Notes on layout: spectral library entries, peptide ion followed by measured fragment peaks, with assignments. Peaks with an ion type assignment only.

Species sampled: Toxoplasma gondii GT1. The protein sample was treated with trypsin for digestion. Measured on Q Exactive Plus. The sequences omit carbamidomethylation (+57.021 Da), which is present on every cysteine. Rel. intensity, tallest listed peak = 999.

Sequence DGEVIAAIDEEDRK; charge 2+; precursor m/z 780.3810
129.10 84 y1-H2O
147.11 45 y1
173.06 124 b2
185.17 32 internal VI-CO
213.16 35 internal VI
229.12 47 internal EV
241.08 33 internal EE-H2O
259.09 32 internal EE
274.10 38 a3
284.09 45 b3-H2O
284.20 23 internal VIA
286.14 37 internal GEV
302.10 999 b3
303.21 181 y2
373.17 109 a4
383.16 31 b4-H2O
401.17 447 b4
418.24 39 y3
514.25 114 b5
523.76 34 y9 2+
547.28 25 y4
580.30 123 y10 2+
585.29 43 b6
628.33 25 a7
629.84 42 y11 2+
656.33 77 b7
676.33 239 y5
771.39 23 p-H2O 2+
791.35 236 y6
904.44 295 y7
975.47 469 y8
1046.51 782 y9
1159.59 482 y10
1258.66 36 y11
Assignment confidence: 0.99

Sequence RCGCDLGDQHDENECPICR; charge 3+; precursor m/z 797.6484
175.12 106 y1
253.09 65 internal HD
318.12 69 y2-NH3
335.15 109 y2
545.28 477 y4
600.24 111 b10 2+
649.22 554 b5
657.75 442 b11 2+
665.27 138 y10 2+
705.32 290 y5
720.30 264 y11-H2O 2+
722.28 194 b12 2+
729.30 85 y11 2+
762.30 98 b6
791.65 262 p-H2O 3+
791.98 618 p-NH3 3+
819.33 95 b7
834.35 133 y6
843.82 81 b14 2+
871.87 121 y14 2+
934.35 999 b8
948.40 366 y7
1059.43 88 y8-H2O
1062.41 541 b9
1077.44 380 y8
1192.47 584 y9
Assignment confidence: 0.99

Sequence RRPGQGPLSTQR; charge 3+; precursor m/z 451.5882
101.07 173 imm. Q
157.11 80 b2 2+
158.09 78 y1-NH3
175.12 999 y1
234.15 125 b4 2+
283.14 220 internal PGQ
326.69 83 b6 2+
351.20 114 y6 2+
431.75 78 b8 2+
445.58 79 p-H2O 3+
445.91 408 p-NH3 3+
475.27 99 b9 2+
491.26 440 y4
589.82 210 b11 2+
598.83 225 y11 2+
604.34 244 y5
635.34 91 b6-NH3
701.39 110 y6
758.42 110 y7
Assignment confidence: 0.99

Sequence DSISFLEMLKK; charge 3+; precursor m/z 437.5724
102.06 120 imm. E
104.05 137 imm. M
120.08 999 imm. F
129.10 775 y1-H2O
130.09 167 y1-NH3
147.11 455 y1
175.07 891 a2
203.07 392 b2
275.21 165 y2
298.14 147 b3-H2O
388.29 96 y3
498.28 386 y8 2+
519.33 170 y4
648.37 458 y5
761.46 784 y6
908.52 147 y7
995.55 155 y8
Assignment confidence: 0.99

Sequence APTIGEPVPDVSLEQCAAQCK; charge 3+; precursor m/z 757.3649
169.10 142 b2
173.13 196 internal SL-CO
201.12 176 internal SL
213.09 470 internal PD
307.14 799 y2
312.15 331 internal VPD
399.19 179 internal PDVS
417.19 244 y3-H2O
418.18 340 y3-NH3
435.20 242 y3
498.26 200 internal PTIGE
506.24 683 y4
551.28 142 b6-H2O
569.29 496 b6
577.28 627 y5
641.32 157 internal PDVSLE
737.31 724 y6
747.40 163 b8-H2O
765.41 999 b8
848.34 464 y7-NH3
865.36 444 y7
976.41 215 y8-H2O
977.50 471 b10
994.40 680 y8
1076.56 234 b11
1107.49 292 y9
1145.58 528 b12-H2O
1163.59 258 b12
1194.53 261 y10
Assignment confidence: 0.99